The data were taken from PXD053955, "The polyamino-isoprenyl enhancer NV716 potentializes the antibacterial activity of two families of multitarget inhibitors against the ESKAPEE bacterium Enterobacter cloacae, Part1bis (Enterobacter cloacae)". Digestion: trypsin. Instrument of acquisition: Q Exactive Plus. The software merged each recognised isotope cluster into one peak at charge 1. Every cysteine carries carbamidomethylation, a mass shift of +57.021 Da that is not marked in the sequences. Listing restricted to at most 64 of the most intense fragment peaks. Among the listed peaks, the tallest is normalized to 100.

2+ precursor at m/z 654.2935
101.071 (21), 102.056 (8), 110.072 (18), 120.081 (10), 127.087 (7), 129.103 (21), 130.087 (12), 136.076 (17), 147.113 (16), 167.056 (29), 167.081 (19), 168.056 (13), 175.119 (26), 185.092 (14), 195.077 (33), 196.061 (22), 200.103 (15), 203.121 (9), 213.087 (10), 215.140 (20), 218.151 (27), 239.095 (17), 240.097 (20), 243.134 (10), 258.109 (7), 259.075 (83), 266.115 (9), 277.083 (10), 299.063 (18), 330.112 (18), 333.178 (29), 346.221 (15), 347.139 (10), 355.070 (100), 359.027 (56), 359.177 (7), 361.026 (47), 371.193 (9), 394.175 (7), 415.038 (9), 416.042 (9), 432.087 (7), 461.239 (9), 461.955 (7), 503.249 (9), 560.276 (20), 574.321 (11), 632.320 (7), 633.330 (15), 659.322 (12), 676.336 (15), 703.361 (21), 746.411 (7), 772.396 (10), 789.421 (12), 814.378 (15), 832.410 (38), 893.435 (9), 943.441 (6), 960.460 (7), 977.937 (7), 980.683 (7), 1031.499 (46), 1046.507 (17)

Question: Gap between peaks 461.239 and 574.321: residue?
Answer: Measured gap 113.082 versus residue mass 113.084: a match to leucine or isoleucine (L/I).

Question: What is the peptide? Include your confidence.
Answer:
1. EM[Oxidation]AQEELQDAK [high, 99%]

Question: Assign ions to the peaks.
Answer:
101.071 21 immonium Q
102.056 8 a1
110.072 18 ?
120.081 10 ?
127.087 7 ?
129.103 21 y1-H2O
130.087 12 y1-NH3
136.076 17 ?
147.113 16 y1
167.056 29 ?
167.081 19 ?
168.056 13 ?
175.119 26 ?
185.092 14 ?
195.077 33 ?
196.061 22 ?
200.103 15 ?
203.121 9 ?
213.087 10 b2-CH4SO
215.140 20 ?
218.151 27 y2
239.095 17 ?
240.097 20 ?
243.134 10 ?
258.109 7 ?
259.075 83 b2-H2O
266.115 9 ?
277.083 10 b2
299.063 18 ?
330.112 18 b3-H2O
333.178 29 y3
346.221 15 ?
347.139 10 int M[Oxidation]AQ
355.070 100 ?
359.027 56 ?
359.177 7 ?
361.026 47 ?
371.193 9 int ELQ
394.175 7 ?
415.038 9 ?
416.042 9 ?
432.087 7 ?
461.239 9 y4
461.955 7 ?
503.249 9 ?
560.276 20 ?
574.321 11 y5
632.320 7 ?
633.330 15 ?
659.322 12 ?
676.336 15 ?
703.361 21 y6
746.411 7 ?
772.396 10 ?
789.421 12 ?
814.378 15 y7-H2O
832.410 38 y7
893.435 9 ?
943.441 6 y8-NH3
960.460 7 y8
977.937 7 ?
980.683 7 ?
1031.499 46 y9
1046.507 17 ?

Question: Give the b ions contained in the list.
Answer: b2.